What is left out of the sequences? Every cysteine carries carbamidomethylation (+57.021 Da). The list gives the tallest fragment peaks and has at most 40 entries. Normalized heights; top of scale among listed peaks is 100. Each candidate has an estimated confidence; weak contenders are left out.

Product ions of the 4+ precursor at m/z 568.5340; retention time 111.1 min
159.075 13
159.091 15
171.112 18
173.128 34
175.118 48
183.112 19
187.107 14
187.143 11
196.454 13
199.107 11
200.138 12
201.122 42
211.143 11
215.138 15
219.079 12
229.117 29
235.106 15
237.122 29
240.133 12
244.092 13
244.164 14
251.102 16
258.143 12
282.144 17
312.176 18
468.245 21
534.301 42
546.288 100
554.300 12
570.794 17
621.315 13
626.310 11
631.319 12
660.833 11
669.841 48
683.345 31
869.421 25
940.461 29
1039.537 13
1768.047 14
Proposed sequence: IDVGTLSCSPTTVAWHPHHR
Confidence: near certain
Modifications: only the fixed ones
Theoretical neutral mass: 2270.1015 Da
Precursor error: +2.4 ppm
Explained intensity: 64%
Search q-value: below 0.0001
Source protein: Methylosome protein WDR77 (wdr77, A0A671TSP8)
Protein positions: 205-224
Protein's organism: Sparus aurata
Peak assignments:
159.075 13 internal GT
159.091 15 immonium W
171.112 18 internal VA
173.128 34 unassigned
175.118 48 y1+
183.112 19 unassigned
187.107 14 unassigned
187.143 11 internal TL-CO
196.454 13 unassigned
199.107 11 internal PT
200.138 12 unassigned
201.122 42 a2+
211.143 11 unassigned
215.138 15 internal TL
219.079 12 unassigned
229.117 29 b2+
235.106 15 unassigned
237.122 29 unassigned
240.133 12 internal VGT-H2O
244.092 13 unassigned
244.164 14 unassigned
251.102 16 unassigned
258.143 12 internal VGT
282.144 17 unassigned
312.176 18 y2+
468.245 21 b5-H2O+
534.301 42 unassigned
546.288 100 y4+
554.300 12 unassigned
570.794 17 y9++
621.315 13 y10++
626.310 11 unassigned
631.319 12 unassigned
660.833 11 y11-H2O++
669.841 48 y11++
683.345 31 y5+
869.421 25 y6+
940.461 29 y7+
1039.537 13 y8+
1768.047 14 unassigned

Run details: Biological source: Sparus aurata. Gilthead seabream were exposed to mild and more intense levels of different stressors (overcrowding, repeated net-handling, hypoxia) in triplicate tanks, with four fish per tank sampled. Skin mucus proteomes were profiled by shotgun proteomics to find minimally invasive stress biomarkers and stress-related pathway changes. Sample details: material: skin mucus; treatment: repeated net-handling. The protease here was trypsin. The mass spectrometer was Q Exactive.